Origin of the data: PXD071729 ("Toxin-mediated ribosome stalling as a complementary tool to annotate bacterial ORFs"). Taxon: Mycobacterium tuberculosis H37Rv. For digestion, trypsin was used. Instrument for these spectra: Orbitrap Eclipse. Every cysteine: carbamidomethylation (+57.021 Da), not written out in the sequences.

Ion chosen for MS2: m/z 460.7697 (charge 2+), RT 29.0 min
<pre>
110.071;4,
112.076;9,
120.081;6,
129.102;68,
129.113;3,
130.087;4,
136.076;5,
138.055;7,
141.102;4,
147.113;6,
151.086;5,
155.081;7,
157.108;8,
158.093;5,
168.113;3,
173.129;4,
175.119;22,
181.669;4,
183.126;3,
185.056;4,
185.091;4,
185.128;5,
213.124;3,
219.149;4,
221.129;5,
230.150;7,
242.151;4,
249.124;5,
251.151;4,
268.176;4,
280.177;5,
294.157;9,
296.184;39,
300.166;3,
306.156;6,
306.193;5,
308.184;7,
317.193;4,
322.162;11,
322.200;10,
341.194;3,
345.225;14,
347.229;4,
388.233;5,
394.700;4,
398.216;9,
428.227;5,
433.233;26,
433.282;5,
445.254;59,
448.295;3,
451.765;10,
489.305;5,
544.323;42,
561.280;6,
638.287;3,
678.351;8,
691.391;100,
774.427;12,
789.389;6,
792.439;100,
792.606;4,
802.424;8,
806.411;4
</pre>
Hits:
1) KTFVGAAAR (prob. 0.99)
Chemical formula: C41H69N13O11
Intensity explained: 53%
Cleavages seen: 7 of 8
Protein's organism: Mycobacterium tuberculosis
Neutral mass: 919.525 Da
Ions assigned: 120.081 immonium F; 129.113 immonium R; 157.108 y1-H2O; 158.093 y1-NH3; 175.119 y1; 213.124 b2-NH3; 221.129 internal-TF-CO; 230.150 b2; 249.124 internal-TF; 300.166 y3-NH3; 317.193 y3; 388.233 y4; 428.227 y5-NH3; 445.254 y5; 451.765 parent-H2O 2+; 544.323 y6; 691.391 y7; 774.427 y8-H2O; 792.439 y8